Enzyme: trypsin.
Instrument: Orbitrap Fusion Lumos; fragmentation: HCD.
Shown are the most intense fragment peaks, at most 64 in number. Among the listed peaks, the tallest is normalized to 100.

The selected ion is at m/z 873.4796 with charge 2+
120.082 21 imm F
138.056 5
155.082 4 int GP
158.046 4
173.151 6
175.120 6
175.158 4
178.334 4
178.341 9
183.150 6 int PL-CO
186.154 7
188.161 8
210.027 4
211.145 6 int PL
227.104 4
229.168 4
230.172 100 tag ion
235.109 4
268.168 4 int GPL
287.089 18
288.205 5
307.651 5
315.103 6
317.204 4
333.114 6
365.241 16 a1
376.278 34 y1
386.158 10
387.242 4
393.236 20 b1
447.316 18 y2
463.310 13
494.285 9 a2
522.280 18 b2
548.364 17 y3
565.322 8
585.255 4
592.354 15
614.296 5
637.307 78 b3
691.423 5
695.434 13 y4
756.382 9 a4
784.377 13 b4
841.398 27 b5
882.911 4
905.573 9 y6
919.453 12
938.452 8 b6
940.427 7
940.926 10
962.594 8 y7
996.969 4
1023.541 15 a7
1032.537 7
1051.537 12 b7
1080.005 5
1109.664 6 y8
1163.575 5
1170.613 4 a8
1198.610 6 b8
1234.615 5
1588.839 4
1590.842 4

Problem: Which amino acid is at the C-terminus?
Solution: K (lysine).

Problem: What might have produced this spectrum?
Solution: (+229.16)-YEDFGPLFTAK(+229.16)
Conf.: very strong, 99%

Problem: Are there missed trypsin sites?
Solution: Count: 0.

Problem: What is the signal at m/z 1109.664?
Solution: That peak, m/z 1109.664, is y8: the last 8 residues (FGPLFTAK), charge 1+.

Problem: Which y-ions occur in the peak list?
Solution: y1, y2, y3, y4, y6, y7 and y8.